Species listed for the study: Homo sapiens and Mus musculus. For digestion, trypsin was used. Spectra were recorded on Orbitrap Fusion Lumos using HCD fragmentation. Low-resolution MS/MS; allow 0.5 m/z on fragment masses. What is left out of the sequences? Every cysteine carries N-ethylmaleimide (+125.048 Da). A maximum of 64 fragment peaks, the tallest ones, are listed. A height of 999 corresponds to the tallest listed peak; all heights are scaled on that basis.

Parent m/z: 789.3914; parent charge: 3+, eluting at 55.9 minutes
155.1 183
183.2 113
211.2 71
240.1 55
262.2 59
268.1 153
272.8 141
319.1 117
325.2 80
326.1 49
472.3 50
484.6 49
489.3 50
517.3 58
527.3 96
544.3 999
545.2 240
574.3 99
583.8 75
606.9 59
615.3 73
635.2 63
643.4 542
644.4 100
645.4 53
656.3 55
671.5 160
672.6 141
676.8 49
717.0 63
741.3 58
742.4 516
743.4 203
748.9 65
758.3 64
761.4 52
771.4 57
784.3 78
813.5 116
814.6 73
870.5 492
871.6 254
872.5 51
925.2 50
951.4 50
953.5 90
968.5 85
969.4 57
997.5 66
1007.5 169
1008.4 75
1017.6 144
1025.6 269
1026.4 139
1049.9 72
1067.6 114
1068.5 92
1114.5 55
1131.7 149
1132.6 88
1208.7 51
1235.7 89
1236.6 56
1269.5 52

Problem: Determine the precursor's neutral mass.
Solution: Multiplying (m/z − 1.00728) by 3 gives a neutral mass of 2365.152 Da.

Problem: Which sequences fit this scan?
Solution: GPIPSGM(ox)QGPSPINM(ox)GAVVPQGSR, 99%

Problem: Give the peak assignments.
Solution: 155.1 -> b2+ | 183.2 -> b4++ | 240.1 -> a3+ | 262.2 -> y2+ | 268.1 -> b3+ | 272.8 -> y5++ | 319.1 -> y3+ | 527.3 -> y5-NH3+ | 544.3 -> y5+ | 545.2 -> y5+ iso1 | 643.4 -> y6+ | 644.4 -> y6+ iso1 | 656.3 -> b7+ | 671.5 -> y13++ | 742.4 -> y7+ | 743.4 -> y7+ iso1 | 748.9 -> b15++ | 784.3 -> b8+ | 813.5 -> y8+ | 814.6 -> y8+ iso1 | 870.5 -> y9+ | 871.6 -> y9+ iso1 | 951.4 -> b20-H2O++ | 997.5 -> a11+ | 1007.5 -> b11-H2O+ | 1017.6 -> y10+ | 1025.6 -> b11+ | 1026.4 -> b11+ iso1 | 1114.5 -> y11-NH3+ | 1131.7 -> y11+ | 1132.6 -> y11+ iso1 | 1235.7 -> b13+ | 1236.6 -> b13+ iso1

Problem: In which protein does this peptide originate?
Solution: Cleavage stimulation factor subunit 2 (CSTF2, P33240, Homo sapiens), residues 476 to 499.

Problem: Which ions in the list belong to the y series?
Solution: y2, y3, y5, y6, y7, y8, y9, y10, y11 and y13.

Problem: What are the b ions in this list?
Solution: b2, b3, b4, b7, b8, b11, b13 and b15.

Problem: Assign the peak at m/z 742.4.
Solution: Ion: y7+. m/z: 742.4. Corresponds to the last 7 residues (VVPQGSR), charge 1+.